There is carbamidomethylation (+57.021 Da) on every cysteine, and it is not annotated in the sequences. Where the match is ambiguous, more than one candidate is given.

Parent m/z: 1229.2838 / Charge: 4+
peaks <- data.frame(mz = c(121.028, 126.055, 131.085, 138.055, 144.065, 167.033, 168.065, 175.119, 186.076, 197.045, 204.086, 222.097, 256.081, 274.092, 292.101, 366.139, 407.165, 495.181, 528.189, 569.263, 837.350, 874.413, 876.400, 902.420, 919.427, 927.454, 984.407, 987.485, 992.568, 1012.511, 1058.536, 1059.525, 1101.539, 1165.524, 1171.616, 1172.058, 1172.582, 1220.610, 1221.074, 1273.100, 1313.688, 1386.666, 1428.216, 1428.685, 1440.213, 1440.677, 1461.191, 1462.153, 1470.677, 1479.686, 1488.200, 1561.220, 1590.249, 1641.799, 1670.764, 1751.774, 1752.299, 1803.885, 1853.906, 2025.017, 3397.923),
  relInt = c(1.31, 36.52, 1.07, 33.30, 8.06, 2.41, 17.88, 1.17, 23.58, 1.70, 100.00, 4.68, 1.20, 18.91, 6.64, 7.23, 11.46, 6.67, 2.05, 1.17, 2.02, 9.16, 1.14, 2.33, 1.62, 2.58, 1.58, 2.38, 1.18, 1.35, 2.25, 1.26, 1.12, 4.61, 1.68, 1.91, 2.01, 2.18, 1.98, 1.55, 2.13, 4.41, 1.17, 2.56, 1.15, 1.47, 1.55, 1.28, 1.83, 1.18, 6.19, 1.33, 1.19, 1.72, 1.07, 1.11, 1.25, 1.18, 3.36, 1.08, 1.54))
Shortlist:
- N[Glycan:HexNAc6Hex3Fuc1NeuAc1]ISDGFDGIPDNVDAALALPAHSYSGR (0.90)
Elemental formula: C203H317N41O99
Monoisotopic mass: 4913.1031 Da
Precursor error: +0.6 ppm
Explained intensity: 72%
Backbone bonds with an ion: 11 of 26
Protein: Vitronectin (VTN, P04004)
Residues: 242-268
Precursor neutral mass: 4913.106 Da
Residues the ladder does not order: N1-I2, S3-D4, G5-D7, G8-I9, P10-D14, P20-H22, S23-G26
Marked peaks: 138.055: oxonium HexNAc fragment, 144.065: oxonium HexNAc fragment, 168.065: oxonium HexNAc-2H2O, 175.119: y1, 186.076: oxonium HexNAc-H2O, 204.086: oxonium HexNAc, 274.092: oxonium NeuAc-H2O, 292.101: oxonium NeuAc, 366.139: oxonium HexHexNAc, 528.189: oxonium Hex2HexNAc, 569.263: y5, 874.413: y8, 876.400: Y4^4+, 919.427: b9, 927.454: y18^2+, 987.485: y9, 1012.511: y20^2+, 1058.536: y10, 1171.616: y11, 1172.058: y23^2+, 1221.074: y24-17^2+, 1273.100: y25^2+, 1313.688: y13, 1386.666: Y0^2+, 1488.200: Y1^2+, 1561.220: Y1+Fuc^2+, 1670.764: Y3^2+, 1751.774: Y4^2+, 1853.906: y18

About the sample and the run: Sample species: Homo sapiens. Experimental condition: material: integrin adhesion complexes from keratinocytes; time: 72 h culture; extract: DTBP-crosslinked integrin adhesion complex isolation, in-gel trypsin digestion. The proteins had been digested by trypsin. MS used: Q Exactive HF.